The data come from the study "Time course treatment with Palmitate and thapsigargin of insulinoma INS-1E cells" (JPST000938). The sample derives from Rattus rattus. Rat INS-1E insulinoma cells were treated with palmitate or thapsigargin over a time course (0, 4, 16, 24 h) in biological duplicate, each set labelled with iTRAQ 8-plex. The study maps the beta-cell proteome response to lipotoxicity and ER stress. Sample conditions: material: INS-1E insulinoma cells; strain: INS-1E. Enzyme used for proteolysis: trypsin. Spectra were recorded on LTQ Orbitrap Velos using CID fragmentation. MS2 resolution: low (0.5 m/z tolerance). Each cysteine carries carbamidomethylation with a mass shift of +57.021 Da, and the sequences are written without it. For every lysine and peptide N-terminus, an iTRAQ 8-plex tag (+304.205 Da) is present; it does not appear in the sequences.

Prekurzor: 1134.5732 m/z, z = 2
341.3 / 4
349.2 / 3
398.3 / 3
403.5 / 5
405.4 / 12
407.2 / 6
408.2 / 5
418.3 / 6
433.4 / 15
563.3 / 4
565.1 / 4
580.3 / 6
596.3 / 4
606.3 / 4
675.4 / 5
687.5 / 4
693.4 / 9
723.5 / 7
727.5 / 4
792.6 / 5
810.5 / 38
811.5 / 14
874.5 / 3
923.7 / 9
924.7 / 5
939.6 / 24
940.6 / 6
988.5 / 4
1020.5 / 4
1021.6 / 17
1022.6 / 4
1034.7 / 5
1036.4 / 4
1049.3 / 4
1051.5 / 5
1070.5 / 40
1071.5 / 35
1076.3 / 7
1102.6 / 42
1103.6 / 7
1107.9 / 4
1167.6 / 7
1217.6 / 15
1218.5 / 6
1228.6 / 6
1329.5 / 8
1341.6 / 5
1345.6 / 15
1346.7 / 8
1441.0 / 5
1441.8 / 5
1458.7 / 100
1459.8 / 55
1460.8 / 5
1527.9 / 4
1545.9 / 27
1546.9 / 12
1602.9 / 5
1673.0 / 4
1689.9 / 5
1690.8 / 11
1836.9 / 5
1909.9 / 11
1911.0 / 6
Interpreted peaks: 723.5 -> y7, 923.7 -> y9 +IS, 1051.5 -> y10 +Q, 1329.5 -> y12 +YD, 1458.7 -> y13 +E, 433.4 -> b1 +Q, 596.3 -> b2 +Y, 939.6 -> b5 +TIE, 1102.6 -> b6 +Y, 1217.6 -> b7 +D, 1345.6 -> b8 +Q, 1545.9 -> b10 +IS, 1602.9 -> b11 +G, 1689.9 -> b12 +S, 1909.9 -> b14 +GY, 341.3 -> y3-H2O, 1034.7 -> y10-NH3, 792.6 -> b4-H2O, 1527.9 -> b10-H2O, 405.4 -> a1, 810.5 -> y8 or b4, 924.7 -> y9 iso1, 940.6 -> b5 iso1, 1103.6 -> b6 iso1, 1218.5 -> b7 iso1, 1346.7 -> b8 iso1, 1459.8 -> y13 iso1, 1546.9 -> b10 iso1, 1911.0 -> b14 iso1
Best hit: QYTIEYDQISGSGYQLV
Reliability: 99%
Not ruled out: n/a
Modifications: only the fixed ones; Formula: C95[13C]7H154N23[15N]O34; Theoretical neutral mass: 2267.1264 Da; Intensity explained: 64%; Precursor neutral mass: 2267.132 Da; Residues the ladder does not order: T3-I4, I9-S10, G13-Y14, Q15-V17